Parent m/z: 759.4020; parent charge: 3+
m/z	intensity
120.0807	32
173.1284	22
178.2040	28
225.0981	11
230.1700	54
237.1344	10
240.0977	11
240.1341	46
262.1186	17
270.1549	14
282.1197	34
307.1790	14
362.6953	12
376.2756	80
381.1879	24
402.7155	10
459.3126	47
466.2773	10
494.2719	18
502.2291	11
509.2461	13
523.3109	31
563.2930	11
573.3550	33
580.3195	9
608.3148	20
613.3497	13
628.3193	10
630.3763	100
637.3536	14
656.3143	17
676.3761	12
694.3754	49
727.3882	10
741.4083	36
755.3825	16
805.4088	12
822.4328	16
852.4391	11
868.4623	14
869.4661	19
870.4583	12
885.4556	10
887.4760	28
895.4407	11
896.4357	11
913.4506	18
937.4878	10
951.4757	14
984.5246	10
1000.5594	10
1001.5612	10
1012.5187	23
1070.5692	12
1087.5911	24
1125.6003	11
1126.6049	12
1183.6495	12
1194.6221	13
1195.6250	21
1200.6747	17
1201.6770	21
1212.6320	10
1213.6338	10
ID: GSIFNLGSHVLSLEQGNM[Oxidation]K[TMT6plex] [0.99]
Formula: C96[13C]4H163N26[15N]O31S
Theoretical neutral mass: 2275.1834 Da
Precursor mass error: +0.4 ppm
Matched intensity: 64%
Backbone bonds with an ion: 10 of 18
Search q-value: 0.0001
From protein: Pregnancy zone protein (Pzp, Q61838)
Residues: 502-520
Observed mass: 2275.184 Da
Order not fixed by the main ion series: G1-H9
Fragment matches:
120.0807	32	immonium F
173.1284	22	?
178.2040	28	?
225.0981	11	?
230.1700	54	intact tag
237.1344	10	?
240.0977	11	?
240.1341	46	b3-H2O
262.1186	17	?
270.1549	14	?
282.1197	34	int GSH
307.1790	14	?
362.6953	12	?
376.2756	80	y1
381.1879	24	int GSHV
402.7155	10	?
459.3126	47	y2-CH4SO
466.2773	10	?
494.2719	18	?
502.2291	11	b5-NH3
509.2461	13	?
523.3109	31	y2
563.2930	11	?
573.3550	33	y3-CH4SO
580.3195	9	?
608.3148	20	?
613.3497	13	?
628.3193	10	?
630.3763	100	y4-CH4SO
637.3536	14	y3
656.3143	17	?
676.3761	12	?
694.3754	49	y4
727.3882	10	?
741.4083	36	?
755.3825	16	?
805.4088	12	y5-NH3
822.4328	16	y5
852.4391	11	?
868.4623	14	?
869.4661	19	?
870.4583	12	?
885.4556	10	a9
887.4760	28	y6-CH4SO
895.4407	11	b9-H2O
896.4357	11	?
913.4506	18	b9
937.4878	10	?
951.4757	14	y6
984.5246	10	a10
1000.5594	10	y7-CH4SO
1001.5612	10	y7-CH4SO+i
1012.5187	23	b10
1070.5692	12	?
1087.5911	24	y8-CH4SO
1125.6003	11	b11
1126.6049	12	b11+i
1183.6495	12	?
1194.6221	13	b12-H2O
1195.6250	21	?
1200.6747	17	y9-CH4SO
1201.6770	21	y9-CH4SO+i
1212.6320	10	b12
1213.6338	10	b12+i

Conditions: This sample is of Mus musculus origin. Sample details: run type: fraction series; material: liver; genotype: Hlcs floxed; time: 24 h fasted; tmt mix: eGFP-injected control and iCre-injected Hlcs liver knockout; fraction: 7. The protease here was trypsin. How were the spectra acquired? On Orbitrap Fusion Lumos, using HCD.